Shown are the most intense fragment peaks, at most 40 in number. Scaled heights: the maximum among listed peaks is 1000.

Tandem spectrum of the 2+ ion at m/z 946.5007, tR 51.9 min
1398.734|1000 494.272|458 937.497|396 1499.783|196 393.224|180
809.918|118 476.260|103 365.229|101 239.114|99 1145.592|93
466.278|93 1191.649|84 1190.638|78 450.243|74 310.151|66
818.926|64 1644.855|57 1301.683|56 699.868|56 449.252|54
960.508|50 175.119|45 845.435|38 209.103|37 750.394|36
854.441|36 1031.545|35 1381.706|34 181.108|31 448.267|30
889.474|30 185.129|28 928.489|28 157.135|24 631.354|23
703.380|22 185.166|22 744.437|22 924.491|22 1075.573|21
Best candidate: ALAHTPGVNAASVNLATER - 99%
Modifications: none | Error: -2.3 ppm | Cleavages seen: 11 of 18 | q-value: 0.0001 | From protein: Heavy metal translocating P-type ATPase (F7D13_05000, A0ABX6EG93) | Residues whose order the peaks leave open: A1-L2, G7-V8, S12-V13, N14-E18
Ion assignments: 175.119 y1, 703.380 y6, 889.474 y8, 960.508 y9, 1031.545 y10, 1145.592 y11, 1301.683 y13, 1398.734 y14, 699.868 y14++, 1499.783 y15, 750.394 y15++, 818.926 y16++, 854.441 y17++, 185.129 b2, 393.224 b4, 494.272 b5, 1381.706 y14-NH3, 809.918 y16-H2O++, 845.435 y17-H2O++, 476.260 b5-H2O, 157.135 a2, 365.229 a4, 466.278 a5, 937.497 precursor-H2O++, 181.108 internal AH-CO, 209.103 internal AH, 239.114 internal HT, 310.151 internal AHT

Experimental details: Organism of origin: Methylocystis hydrogenophila. Sample conditions: strain: SC2; material: cells. The digestion used trypsin. Spectra from Q Exactive.